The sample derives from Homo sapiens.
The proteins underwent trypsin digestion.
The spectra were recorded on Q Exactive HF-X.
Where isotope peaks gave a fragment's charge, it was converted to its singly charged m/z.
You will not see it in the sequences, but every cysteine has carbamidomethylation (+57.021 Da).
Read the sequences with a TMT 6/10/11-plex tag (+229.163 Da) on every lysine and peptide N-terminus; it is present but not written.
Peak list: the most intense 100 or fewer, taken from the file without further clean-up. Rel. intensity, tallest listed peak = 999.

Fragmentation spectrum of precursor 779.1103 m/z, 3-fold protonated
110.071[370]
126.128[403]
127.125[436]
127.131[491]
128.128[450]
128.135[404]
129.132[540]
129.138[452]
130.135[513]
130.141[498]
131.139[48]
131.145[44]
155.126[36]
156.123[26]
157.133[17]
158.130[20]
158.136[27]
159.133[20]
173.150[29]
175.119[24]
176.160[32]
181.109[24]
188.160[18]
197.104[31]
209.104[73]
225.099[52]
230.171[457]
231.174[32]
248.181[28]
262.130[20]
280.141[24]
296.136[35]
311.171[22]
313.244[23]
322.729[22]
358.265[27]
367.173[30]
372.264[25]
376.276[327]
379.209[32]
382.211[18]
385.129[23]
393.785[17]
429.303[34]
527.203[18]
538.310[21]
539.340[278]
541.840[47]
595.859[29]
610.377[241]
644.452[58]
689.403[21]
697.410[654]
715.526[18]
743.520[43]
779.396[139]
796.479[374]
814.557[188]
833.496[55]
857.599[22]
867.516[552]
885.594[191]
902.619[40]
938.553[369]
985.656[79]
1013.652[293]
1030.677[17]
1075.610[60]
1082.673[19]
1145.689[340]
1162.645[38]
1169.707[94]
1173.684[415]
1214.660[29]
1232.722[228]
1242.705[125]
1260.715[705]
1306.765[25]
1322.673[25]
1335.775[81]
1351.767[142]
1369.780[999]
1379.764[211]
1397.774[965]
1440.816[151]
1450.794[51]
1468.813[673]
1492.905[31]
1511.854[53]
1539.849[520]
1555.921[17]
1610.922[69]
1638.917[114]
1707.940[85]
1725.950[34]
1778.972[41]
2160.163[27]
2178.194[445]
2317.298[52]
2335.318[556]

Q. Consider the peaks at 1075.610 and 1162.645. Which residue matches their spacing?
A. The observed gap, 87.035, agrees with the residue mass of serine (S), 87.032.

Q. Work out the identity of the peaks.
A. y1 (376.28), y2 (539.34), y3 (610.38), y4 (697.41), y5 (796.48), y6 (867.52), y7 (938.55), y8 (1075.61), y8(2+) (538.31), y9 (1162.65), y10 (1322.67), b2 (644.45), b2(2+) (322.73), b3 (743.52), b3(2+) (372.26), b4 (814.56), b5 (885.59), b6 (1013.65), b7 (1173.68), b8 (1260.72), b9 (1397.77), b10 (1468.81), b11 (1539.85), b12 (1638.92), b13 (1725.95), y1-H2O (358.27), b8-H2O (1242.71), b9-H2O (1379.76), b10-H2O (1450.79), b13-H2O (1707.94), b14-H2O (1778.97), a3 (715.53), a5 (857.60), a6 (985.66), a7 (1145.69), a8 (1232.72), a9 (1369.78), a10 (1440.82), a11 (1511.85), a12 (1610.92), parent (2335.32), int. HA-CO (181.11), int. SH-CO (197.10), int. HA (209.10), int. SH (225.10), int. HAA (280.14), int. SHA (296.14), int. SHAA (367.17), int. HAAV (379.21), int. CSH (385.13), imm(H) (110.07), tag ion (230.17), reporter ion (126.13), reporter ion (127.13), reporter ion (127.13), reporter ion (128.13), reporter ion (128.14), reporter ion (129.13), reporter ion (129.14), reporter ion (130.14), reporter ion (130.14), reporter ion (131.14), reporter ion (131.15), tag ion M+1 (231.17)

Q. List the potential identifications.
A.
  GKVAAQCSHAAVSAYK [99%]

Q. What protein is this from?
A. Peptidyl-tRNA hydrolase 2, mitochondrial (PTRH2, Q9Y3E5), residues 80 to 95.

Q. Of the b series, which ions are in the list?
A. b2, b3, b4, b5, b6, b7, b8, b9, b10, b11, b12 and b13.